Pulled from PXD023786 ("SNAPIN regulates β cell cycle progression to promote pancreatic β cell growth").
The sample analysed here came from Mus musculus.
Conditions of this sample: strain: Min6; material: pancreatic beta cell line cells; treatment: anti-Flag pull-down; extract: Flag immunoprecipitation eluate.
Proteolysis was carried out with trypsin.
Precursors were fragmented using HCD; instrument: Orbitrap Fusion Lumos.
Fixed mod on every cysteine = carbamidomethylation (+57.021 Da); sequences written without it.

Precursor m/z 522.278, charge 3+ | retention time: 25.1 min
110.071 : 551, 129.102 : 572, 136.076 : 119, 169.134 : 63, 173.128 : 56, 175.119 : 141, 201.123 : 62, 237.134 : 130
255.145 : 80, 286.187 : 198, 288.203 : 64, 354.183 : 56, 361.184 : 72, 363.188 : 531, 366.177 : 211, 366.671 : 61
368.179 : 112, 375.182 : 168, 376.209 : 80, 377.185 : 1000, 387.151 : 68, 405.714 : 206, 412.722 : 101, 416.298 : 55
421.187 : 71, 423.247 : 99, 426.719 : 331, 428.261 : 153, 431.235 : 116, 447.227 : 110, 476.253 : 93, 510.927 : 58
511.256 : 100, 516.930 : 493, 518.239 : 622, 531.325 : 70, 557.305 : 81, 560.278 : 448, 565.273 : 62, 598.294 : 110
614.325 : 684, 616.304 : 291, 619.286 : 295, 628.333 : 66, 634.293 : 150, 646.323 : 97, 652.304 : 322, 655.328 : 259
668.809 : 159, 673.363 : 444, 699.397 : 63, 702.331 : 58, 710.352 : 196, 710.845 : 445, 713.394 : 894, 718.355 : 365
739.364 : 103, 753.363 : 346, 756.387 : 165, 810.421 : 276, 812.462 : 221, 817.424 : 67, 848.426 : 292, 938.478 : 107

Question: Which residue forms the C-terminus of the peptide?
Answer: Arginine, R.

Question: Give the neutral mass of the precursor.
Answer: Taking the proton mass 1.00728 off the m/z and then multiplying by 3 gives 1563.812 Da.

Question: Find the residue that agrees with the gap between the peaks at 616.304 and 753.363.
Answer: The spacing of 137.059 matches histidine (H), whose residue mass is 137.059.

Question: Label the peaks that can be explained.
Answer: 175.119 = y1 | 428.261 = y4 | 557.305 = y5 | 614.325 = y6 | 713.394 = y7 | 812.462 = y8 | 616.304 = b6 | 753.363 = b7 | 377.185 = b7²⁺ | 426.719 = b8²⁺ | 476.253 = b9²⁺ | 255.145 = y2-NH3 | 598.294 = b6-H2O | 368.179 = b7-H2O²⁺ | 560.278 = b11-H2O²⁺ | 110.071 = imm(H)

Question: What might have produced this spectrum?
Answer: IRGDSSHVVGEGVPR, 99%

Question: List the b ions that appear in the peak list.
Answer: b6, b7, b8 and b9.